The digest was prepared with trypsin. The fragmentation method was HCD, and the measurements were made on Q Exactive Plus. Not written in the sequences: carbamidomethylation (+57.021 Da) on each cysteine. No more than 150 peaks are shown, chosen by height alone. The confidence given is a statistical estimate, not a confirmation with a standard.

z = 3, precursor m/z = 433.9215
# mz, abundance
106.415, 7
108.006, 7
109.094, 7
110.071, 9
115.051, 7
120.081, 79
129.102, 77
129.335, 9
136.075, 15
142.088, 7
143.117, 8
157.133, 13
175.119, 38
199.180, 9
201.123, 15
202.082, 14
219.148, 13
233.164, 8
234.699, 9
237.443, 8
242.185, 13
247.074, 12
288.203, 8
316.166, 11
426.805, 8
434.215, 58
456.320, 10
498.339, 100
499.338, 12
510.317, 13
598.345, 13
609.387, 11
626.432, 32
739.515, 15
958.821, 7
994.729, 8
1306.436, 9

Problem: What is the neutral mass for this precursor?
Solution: 1298.743 Da, obtained as 3 × (m/z − 1.00728).

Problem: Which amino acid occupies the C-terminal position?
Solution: Arginine, symbol R.

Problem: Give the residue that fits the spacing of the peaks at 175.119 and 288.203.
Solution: The gap amounts to 113.084; the matching residue is leucine or isoleucine (L/I) at residue mass 113.084.

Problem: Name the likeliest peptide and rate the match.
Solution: SNMDILKPILR, almost certain

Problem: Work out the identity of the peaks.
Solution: 175.12 (y1), 288.20 (y2), 498.34 (y4), 626.43 (y5), 739.52 (y6), 426.81 (y7^2+), 202.08 (b2), 598.35 (y10-NH3^2+), 499.34 (y4 isotope)